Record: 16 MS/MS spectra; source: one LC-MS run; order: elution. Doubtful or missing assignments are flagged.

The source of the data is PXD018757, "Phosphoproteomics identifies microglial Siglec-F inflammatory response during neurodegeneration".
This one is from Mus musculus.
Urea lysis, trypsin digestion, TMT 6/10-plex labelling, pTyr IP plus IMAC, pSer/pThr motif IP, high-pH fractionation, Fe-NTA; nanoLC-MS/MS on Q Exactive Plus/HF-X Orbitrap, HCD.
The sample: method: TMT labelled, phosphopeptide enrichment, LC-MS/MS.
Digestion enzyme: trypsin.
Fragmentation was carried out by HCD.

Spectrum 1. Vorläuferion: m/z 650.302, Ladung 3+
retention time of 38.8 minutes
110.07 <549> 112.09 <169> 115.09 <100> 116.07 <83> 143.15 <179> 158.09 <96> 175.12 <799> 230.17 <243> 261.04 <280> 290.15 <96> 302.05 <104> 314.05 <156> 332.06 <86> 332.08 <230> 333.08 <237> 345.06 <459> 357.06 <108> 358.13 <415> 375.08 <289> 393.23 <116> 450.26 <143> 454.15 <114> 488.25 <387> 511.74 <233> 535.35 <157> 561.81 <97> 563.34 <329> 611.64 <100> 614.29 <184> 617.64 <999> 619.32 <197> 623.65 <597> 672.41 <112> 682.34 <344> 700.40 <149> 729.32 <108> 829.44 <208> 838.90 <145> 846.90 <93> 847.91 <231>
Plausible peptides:
1. (+229.16)-YGLHEHRDGS(+79.97)PTDR, 0.99
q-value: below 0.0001
What each peak is: 175.12: y1, 290.15: y2, 488.25: y4, 393.23: b1, 450.26: b2, 563.34: b3, 700.40: b4, 829.44: b5, 561.81: b7²⁺, 619.32: b8²⁺, 158.09: y1-NH3, 614.29: y6-H3PO4, 729.32: y7-H3PO4, 511.74: y9-H3PO4²⁺, 682.34: b10-H3PO4²⁺, 838.90: b13-H3PO4²⁺, 535.35: a3, 672.41: a4, 617.64: parent-H3PO4³⁺, 110.07: immonium H, 112.09: immonium R-NH3, 230.17: whole tag

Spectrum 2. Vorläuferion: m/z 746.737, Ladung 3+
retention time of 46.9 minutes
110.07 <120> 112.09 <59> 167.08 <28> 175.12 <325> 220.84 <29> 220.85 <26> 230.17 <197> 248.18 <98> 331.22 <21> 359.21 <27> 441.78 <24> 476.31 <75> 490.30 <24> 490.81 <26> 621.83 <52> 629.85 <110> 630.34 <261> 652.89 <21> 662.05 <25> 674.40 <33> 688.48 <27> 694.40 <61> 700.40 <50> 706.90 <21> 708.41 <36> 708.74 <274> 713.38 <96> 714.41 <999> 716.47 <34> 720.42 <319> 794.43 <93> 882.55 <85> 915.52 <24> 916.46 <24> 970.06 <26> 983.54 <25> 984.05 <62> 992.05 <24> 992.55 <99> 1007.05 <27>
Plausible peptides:
1. (+229.16)-EK(+229.16)PS(+79.97)PPGGRPGLSQHR, 0.90
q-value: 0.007
What each peak is: 175.12: y1, 794.43: y7, 629.85: y12²⁺, 359.21: b1, 716.47: b2, 882.55: b4-H3PO4, 441.78: b4-H3PO4²⁺, 490.30: b5-H3PO4²⁺, 331.22: a1, 688.48: a2, 110.07: immonium H, 112.09: immonium R-NH3, 230.17: whole tag, 490.81: b5-H3PO4²⁺ M+1

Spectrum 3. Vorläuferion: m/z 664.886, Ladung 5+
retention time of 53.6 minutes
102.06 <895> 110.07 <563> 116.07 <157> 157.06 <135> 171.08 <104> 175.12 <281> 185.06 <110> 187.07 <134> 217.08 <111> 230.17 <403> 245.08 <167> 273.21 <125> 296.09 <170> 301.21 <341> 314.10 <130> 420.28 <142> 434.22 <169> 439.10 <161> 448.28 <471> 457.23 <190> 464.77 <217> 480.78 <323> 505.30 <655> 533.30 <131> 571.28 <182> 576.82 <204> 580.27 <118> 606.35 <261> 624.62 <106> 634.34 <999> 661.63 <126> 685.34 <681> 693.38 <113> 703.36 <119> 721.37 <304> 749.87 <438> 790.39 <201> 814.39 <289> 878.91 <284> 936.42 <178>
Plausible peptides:
1. (+229.16)-AFGESS(+79.97)TESDEDEEEGC(+57.02)SHK(+229.16)HC(+57.02)VR, 0.40
2. (+229.16)-AFGESSTES(+79.97)DEDEEEGC(+57.02)SHK(+229.16)HC(+57.02)VR, 0.35
3. (+229.16)-AFGESST(+79.97)ESDEDEEEGC(+57.02)SHK(+229.16)HC(+57.02)VR, 0.20
The fragments leave the site open.
What each peak is (top candidate): 175.12: y1, 434.22: y3, 571.28: y4, 464.77: y5²⁺, 533.30: y6²⁺, 576.82: y7²⁺, 685.34: y9²⁺, 457.23: y9³⁺, 749.87: y10²⁺, 814.39: y11²⁺, 878.91: y12²⁺, 936.42: y13²⁺, 624.62: y13³⁺, 301.21: b1, 448.28: b2, 505.30: b3, 634.34: b4, 721.37: b5, 703.36: b5-H2O, 790.39: b6-H3PO4, 273.21: a1, 420.28: a2, 606.35: a4, 693.38: a5, 187.07: int(GE), 217.08: int(ES), 245.08: int(DE), 102.06: immonium E, 110.07: immonium H, 230.17: whole tag

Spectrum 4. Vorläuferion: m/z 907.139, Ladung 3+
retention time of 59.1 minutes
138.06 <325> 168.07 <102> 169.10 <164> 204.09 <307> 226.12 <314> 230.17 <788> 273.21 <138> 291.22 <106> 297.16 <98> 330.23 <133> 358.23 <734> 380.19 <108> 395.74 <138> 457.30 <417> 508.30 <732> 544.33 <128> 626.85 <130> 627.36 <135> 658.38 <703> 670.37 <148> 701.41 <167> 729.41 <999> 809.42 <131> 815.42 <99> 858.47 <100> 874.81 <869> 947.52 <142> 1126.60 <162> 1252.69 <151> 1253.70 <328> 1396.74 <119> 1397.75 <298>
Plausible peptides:
1. (+229.16)-QVSNAPAGATVGSPAS(+79.97)PQGSNRK(+229.16), 0.95
What each peak is: 395.74: y5²⁺, 508.30: y7²⁺, 358.23: b1, 457.30: b2, 544.33: b3, 658.38: b4, 729.41: b5, 1126.60: b10, 1252.69: y10-H3PO4, 626.85: y10-H3PO4²⁺, 670.37: y11-H3PO4²⁺, 1396.74: y12-H3PO4, 330.23: a1, 701.41: a5, 169.10: int(AP), 226.12: int(PQ), 297.16: int(APAG), 230.17: whole tag, 627.36: y10-H3PO4²⁺ M+1

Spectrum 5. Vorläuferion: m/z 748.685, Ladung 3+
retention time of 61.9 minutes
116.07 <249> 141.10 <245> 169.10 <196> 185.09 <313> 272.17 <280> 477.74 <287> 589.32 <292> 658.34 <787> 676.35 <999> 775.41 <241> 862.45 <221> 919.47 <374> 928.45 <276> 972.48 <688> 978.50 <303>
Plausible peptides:
1. (+229.16)-QGSSSVSGSPAPSTSGTST(+79.97)PR, 0.35
2. (+229.16)-QGSSSVSGSPAPSTS(+79.97)GTSTPR, 0.15
3. (+229.16)-QGSSSVSGSPAPS(+79.97)TSGTSTPR, 0.10
4. (+229.16)-QGSSSVSGSPAPSTSGTS(+79.97)TPR, 0.10
5. something else, 0.30
The fragments leave the site open.
What each peak is (top candidate): 272.17: y2, 589.32: b4, 676.35: b5, 775.41: b6, 862.45: b7, 919.47: b8, 972.48: y10-H3PO4, 658.34: b5-H2O, 141.10: int(PA-CO), 169.10: int(PA), 185.09: int(SP)

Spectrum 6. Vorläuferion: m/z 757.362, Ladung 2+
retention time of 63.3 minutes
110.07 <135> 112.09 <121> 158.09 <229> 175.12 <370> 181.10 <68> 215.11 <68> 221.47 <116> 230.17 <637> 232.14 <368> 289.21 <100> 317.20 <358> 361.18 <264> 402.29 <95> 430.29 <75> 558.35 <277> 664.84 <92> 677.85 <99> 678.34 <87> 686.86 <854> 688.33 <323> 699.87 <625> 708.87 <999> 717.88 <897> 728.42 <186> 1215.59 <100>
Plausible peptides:
1. (+229.16)-SIQTS(+79.97)PTEEGR, 0.80
2. (+229.16)-SIQT(+79.97)SPTEEGR, 0.20
The fragments leave the site open.
What each peak is (top candidate): 175.12: y1, 232.14: y2, 361.18: y3, 688.33: y6, 317.20: b1, 430.29: b2, 558.35: b3, 158.09: y1-NH3, 215.11: y2-NH3, 728.42: b5-H3PO4, 289.21: a1, 402.29: a2, 112.09: immonium R-NH3, 230.17: whole tag

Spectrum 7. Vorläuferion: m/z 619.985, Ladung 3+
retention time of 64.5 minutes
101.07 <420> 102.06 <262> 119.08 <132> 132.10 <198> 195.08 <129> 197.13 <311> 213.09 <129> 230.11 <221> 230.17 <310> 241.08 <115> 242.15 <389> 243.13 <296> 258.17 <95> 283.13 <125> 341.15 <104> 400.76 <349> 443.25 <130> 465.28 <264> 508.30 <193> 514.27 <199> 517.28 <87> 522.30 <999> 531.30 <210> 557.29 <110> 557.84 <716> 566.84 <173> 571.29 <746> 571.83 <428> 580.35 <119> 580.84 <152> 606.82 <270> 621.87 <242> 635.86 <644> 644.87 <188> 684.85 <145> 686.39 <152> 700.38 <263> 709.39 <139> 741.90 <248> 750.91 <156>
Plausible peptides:
1. (+229.16)-S(+79.97)GSK(+229.16)ENVQETQI, 0.70
2. (+229.16)-SGS(+79.97)K(+229.16)ENVQETQI, 0.30
The fragments leave the site open.
What each peak is (top candidate): 132.10: y1, 514.27: b5²⁺, 571.29: b6²⁺, 684.85: b8²⁺, 242.15: y2-H2O, 243.13: y2-NH3, 443.25: b3-H3PO4, 400.76: b4-H3PO4²⁺, 465.28: b5-H3PO4²⁺, 522.30: b6-H3PO4²⁺, 571.83: b7-H3PO4²⁺, 635.86: b8-H3PO4²⁺, 700.38: b9-H3PO4²⁺, 750.91: b10-H3PO4²⁺, 230.11: int(TQ), 101.07: immonium Q, 102.06: immonium E, 230.17: whole tag

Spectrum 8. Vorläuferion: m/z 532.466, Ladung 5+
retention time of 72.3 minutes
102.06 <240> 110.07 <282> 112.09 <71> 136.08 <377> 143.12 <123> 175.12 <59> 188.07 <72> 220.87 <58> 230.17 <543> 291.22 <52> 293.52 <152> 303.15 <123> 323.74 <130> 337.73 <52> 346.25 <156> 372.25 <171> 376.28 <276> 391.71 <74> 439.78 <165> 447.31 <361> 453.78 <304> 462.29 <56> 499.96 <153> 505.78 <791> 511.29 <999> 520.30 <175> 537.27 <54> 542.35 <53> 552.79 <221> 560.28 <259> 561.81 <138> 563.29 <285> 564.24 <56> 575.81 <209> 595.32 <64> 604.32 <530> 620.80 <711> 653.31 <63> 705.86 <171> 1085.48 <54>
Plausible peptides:
1. (+229.16)-SK(+229.16)S(+79.97)YDEGLDDYREDAK(+229.16), 0.80
2. (+229.16)-S(+79.97)K(+229.16)SYDEGLDDYREDAK(+229.16), 0.20
The fragments leave the site open.
What each peak is (top candidate): 376.28: y1, 447.31: y2, 505.78: y6²⁺, 563.29: y7²⁺, 620.80: y8²⁺, 705.86: y10²⁺, 337.73: b2²⁺, 560.28: b5²⁺, 653.31: b7²⁺, 372.25: b3-H3PO4²⁺, 453.78: b4-H3PO4²⁺, 511.29: b5-H3PO4²⁺, 575.81: b6-H3PO4²⁺, 604.32: b7-H3PO4²⁺, 564.24: int(DYRE), 102.06: immonium E, 112.09: immonium R-NH3, 136.08: immonium Y, 230.17: whole tag

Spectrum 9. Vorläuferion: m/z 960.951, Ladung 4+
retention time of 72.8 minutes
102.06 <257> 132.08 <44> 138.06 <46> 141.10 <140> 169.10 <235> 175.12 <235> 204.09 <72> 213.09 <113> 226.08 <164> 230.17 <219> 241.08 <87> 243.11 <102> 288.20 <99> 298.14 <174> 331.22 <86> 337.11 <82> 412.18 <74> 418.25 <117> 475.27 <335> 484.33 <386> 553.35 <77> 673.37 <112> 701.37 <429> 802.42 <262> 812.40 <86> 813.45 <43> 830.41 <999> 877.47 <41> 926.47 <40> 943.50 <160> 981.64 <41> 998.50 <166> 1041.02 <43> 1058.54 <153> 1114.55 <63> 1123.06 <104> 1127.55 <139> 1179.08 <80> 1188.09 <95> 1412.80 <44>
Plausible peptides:
1. (+229.16)-TSGPEEPAENQEETENEETSTNEAK(+229.16)S(+79.97)PVLR, 0.98
What each peak is: 175.12: y1, 288.20: y2, 484.33: y4, 331.22: b1, 418.25: b2, 475.27: b3, 701.37: b5, 830.41: b6, 998.50: b8, 1127.55: b9, 553.35: y5-H3PO4, 981.64: y7-H3PO4, 943.50: y15-H3PO4²⁺, 1058.54: y17-H3PO4²⁺, 1123.06: y18-H3PO4²⁺, 812.40: b6-H2O, 673.37: a5, 802.42: a6, 141.10: int(PA-CO), 169.10: int(PA), 243.11: int(NQ), 298.14: int(EPA), 412.18: int(PAEN), 102.06: immonium E, 230.17: whole tag

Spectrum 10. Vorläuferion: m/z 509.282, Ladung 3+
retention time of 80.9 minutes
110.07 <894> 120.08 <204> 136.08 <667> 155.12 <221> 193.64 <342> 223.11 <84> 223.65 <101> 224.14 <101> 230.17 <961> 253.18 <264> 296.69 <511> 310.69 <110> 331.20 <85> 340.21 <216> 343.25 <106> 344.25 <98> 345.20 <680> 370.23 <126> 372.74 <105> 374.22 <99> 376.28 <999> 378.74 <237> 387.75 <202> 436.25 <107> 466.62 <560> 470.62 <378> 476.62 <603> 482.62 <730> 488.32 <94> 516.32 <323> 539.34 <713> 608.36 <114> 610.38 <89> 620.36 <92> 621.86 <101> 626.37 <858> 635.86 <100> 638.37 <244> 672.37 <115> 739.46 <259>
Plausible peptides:
1. (+229.16)-RFSS(+79.97)LSYK(+229.16), 0.95
2. (+229.16)-RFS(+79.97)SLSYK(+229.16), 0.05
The fragments leave the site open.
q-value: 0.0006
What each peak is (top candidate): 376.28: y1, 539.34: y2, 626.37: y3, 739.46: y4, 370.23: y4²⁺, 193.64: b1²⁺, 310.69: b3²⁺, 608.36: y3-H2O, 516.32: b2-NH3, 345.20: b4-H3PO4²⁺, 476.62: parent-H3PO4³⁺, 120.08: immonium F, 136.08: immonium Y, 230.17: whole tag

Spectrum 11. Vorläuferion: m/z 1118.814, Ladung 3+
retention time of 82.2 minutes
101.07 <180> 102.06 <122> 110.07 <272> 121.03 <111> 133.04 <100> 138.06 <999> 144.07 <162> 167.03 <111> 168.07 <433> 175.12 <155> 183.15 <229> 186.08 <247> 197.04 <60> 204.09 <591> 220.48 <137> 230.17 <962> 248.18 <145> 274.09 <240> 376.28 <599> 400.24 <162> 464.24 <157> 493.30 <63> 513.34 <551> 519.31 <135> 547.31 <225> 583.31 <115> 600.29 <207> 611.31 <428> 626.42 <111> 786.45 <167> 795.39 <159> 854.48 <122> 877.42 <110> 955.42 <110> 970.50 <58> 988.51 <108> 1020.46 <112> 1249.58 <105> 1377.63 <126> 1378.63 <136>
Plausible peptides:
1. (+229.16)-SM(+15.99)FPSC(+57.02)EGT(+79.97)AQPLDNSM(+15.99)GDSDC(+57.02)LHK(+229.16), 0.40
2. (+229.16)-SM(+15.99)FPSC(+57.02)EGTAQPLDNS(+79.97)M(+15.99)GDSDC(+57.02)LHK(+229.16), 0.35
3. (+229.16)-SM(+15.99)FPSC(+57.02)EGTAQPLDNSM(+15.99)GDS(+79.97)DC(+57.02)LHK(+229.16), 0.15
The fragments leave the site open.
What each peak is (top candidate): 376.28: y1, 513.34: y2, 626.42: y3, 786.45: y4, 988.51: y6, 464.24: b2, 611.31: b3, 795.39: b5, 955.42: b6, 970.50: y6-H2O, 400.24: b2-CH4SO, 547.31: b3-CH4SO, 1020.46: b7-CH4SO, 583.31: a3, 101.07: immonium Q, 102.06: immonium E, 110.07: immonium H, 133.04: immonium C(cam), 230.17: whole tag

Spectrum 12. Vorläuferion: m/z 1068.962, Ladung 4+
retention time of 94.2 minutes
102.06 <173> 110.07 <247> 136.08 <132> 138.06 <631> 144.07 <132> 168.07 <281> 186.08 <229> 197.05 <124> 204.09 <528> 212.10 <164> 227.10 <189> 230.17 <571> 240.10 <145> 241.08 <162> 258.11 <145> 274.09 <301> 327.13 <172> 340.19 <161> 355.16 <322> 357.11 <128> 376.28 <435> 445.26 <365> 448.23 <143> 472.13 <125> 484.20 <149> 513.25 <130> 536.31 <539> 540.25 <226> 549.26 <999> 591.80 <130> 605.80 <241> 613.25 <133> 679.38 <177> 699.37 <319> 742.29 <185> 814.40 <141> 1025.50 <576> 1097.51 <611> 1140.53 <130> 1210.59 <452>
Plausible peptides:
1. (+229.16)-GSAPHSESDIPEQEEEILGS(+79.97)DDDEQEDPNDYC(+57.02)K(+229.16), 0.90
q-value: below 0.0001
What each peak is: 376.28: y1, 536.31: y2, 699.37: y3, 814.40: y4, 1025.50: y6, 513.25: y6²⁺, 1140.53: y7, 445.26: b3, 679.38: b5, 340.19: b5²⁺, 448.23: b7²⁺, 1097.51: b9, 549.26: b9²⁺, 1210.59: b10, 605.80: b10²⁺, 540.25: b9-H2O²⁺, 212.10: int(PN), 227.10: int(PE), 240.10: int(EQ-H2O), 258.11: int(EQ), 327.13: int(DPN), 355.16: int(PEQ), 484.20: int(PEQE), 613.25: int(PEQEE), 742.29: int(PEQEEE), 102.06: immonium E, 110.07: immonium H, 136.08: immonium Y, 230.17: whole tag

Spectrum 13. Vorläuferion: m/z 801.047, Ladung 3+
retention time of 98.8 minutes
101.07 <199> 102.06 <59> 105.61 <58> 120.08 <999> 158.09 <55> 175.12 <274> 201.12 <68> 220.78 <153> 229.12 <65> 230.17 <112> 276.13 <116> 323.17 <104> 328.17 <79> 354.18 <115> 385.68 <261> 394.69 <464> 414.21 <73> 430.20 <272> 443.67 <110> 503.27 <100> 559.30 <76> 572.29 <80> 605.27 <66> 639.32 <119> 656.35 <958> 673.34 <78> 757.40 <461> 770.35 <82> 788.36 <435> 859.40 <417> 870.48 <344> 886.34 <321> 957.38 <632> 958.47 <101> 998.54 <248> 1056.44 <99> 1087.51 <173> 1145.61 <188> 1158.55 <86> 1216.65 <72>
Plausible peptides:
1. (+229.16)-ASDS(+79.97)TDAVEAFQLTPQQQR, 0.80
2. (+229.16)-ASDST(+79.97)DAVEAFQLTPQQQR, 0.15
The fragments leave the site open.
What each peak is (top candidate): 175.12: y1, 559.30: y4, 656.35: y5, 757.40: y6, 870.48: y7, 998.54: y8, 1145.61: y9, 1216.65: y10, 673.34: y11²⁺, 503.27: b3, 886.34: b6, 957.38: b7, 1056.44: b8, 158.09: y1-NH3, 414.21: y3-NH3, 639.32: y5-NH3, 572.29: b4-H3PO4, 788.36: b6-H3PO4, 859.40: b7-H3PO4, 958.47: b8-H3PO4, 1087.51: b9-H3PO4, 1158.55: b10-H3PO4, 201.12: int(VE-CO), 229.12: int(VE), 276.13: int(FQ), 354.18: int(PQQ), 101.07: immonium Q, 102.06: immonium E, 120.08: immonium F, 230.17: whole tag

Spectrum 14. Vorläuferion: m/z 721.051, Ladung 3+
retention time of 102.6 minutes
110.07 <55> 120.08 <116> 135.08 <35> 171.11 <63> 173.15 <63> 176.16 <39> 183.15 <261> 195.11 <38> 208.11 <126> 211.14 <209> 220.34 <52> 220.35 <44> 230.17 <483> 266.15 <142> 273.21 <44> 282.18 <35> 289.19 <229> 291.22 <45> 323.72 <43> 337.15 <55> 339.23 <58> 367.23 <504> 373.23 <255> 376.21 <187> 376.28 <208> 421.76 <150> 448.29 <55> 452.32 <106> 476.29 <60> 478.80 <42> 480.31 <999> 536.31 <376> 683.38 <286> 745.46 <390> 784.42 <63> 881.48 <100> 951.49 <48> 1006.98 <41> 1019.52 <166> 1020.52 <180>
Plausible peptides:
1. (+229.16)-HIPPAPLASS(+79.97)PTFC(+57.02)K(+229.16), 0.65
2. (+229.16)-HIPPAPLAS(+79.97)SPTFC(+57.02)K(+229.16), 0.30
The fragments leave the site open.
What each peak is (top candidate): 376.28: y1, 536.31: y2, 683.38: y3, 784.42: y4, 881.48: y5, 367.23: b1, 480.31: b2, 289.19: b3²⁺, 745.46: b5, 373.23: b5²⁺, 421.76: b6²⁺, 339.23: a1, 452.32: a2, 183.15: int(IP-CO), 195.11: int(PP), 211.14: int(IP), 266.15: int(PPA), 282.18: int(APL), 476.29: int(PPAPL), 110.07: immonium H, 120.08: immonium F, 230.17: whole tag

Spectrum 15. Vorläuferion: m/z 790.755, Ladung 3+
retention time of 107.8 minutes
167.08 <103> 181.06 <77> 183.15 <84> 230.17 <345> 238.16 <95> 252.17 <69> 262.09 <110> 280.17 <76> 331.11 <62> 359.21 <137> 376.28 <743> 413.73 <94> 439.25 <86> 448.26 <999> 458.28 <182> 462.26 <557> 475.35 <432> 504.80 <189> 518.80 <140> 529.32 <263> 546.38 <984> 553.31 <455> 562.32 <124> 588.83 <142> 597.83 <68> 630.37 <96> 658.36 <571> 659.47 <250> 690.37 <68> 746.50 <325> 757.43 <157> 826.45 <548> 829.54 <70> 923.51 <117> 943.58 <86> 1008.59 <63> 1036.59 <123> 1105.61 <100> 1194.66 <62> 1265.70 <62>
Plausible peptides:
1. (+229.16)-EVAEVS(+79.97)PLSAANM(+15.99)SIAVK(+229.16), 0.99
What each peak is: 376.28: y1, 475.35: y2, 546.38: y3, 659.47: y4, 746.50: y5, 359.21: b1, 458.28: b2, 529.32: b3, 658.36: b4, 757.43: b5, 829.54: y6-CH4SO, 943.58: y7-CH4SO, 826.45: b6-H3PO4, 923.51: b7-H3PO4, 1036.59: b8-H3PO4, 1194.66: b10-H3PO4, 1265.70: b11-H3PO4, 630.37: a4, 262.09: int(NM(+15.99)), 230.17: whole tag

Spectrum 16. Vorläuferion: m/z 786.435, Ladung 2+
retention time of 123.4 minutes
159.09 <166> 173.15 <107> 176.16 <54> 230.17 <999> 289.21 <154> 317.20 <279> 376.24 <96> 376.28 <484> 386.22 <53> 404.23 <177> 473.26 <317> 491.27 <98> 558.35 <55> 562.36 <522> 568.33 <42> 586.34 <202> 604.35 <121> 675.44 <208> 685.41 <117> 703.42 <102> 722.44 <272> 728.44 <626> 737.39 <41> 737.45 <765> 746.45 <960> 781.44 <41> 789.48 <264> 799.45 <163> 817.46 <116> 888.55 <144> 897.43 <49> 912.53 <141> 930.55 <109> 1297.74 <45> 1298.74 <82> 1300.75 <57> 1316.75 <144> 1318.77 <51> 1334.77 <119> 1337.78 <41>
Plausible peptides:
1. (+229.16)-SSS(+79.97)LVNLWK(+229.16), 0.95
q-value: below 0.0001
What each peak is: 376.28: y1, 562.36: y2, 675.44: y3, 789.48: y4, 888.55: y5, 317.20: b1, 404.23: b2, 897.43: b6, 386.22: b2-H2O, 473.26: b3-H3PO4, 586.34: b4-H3PO4, 685.41: b5-H3PO4, 799.45: b6-H3PO4, 912.53: b7-H3PO4, 289.21: a1, 376.24: a2, 737.45: parent-H3PO4²⁺, 159.09: immonium W, 230.17: whole tag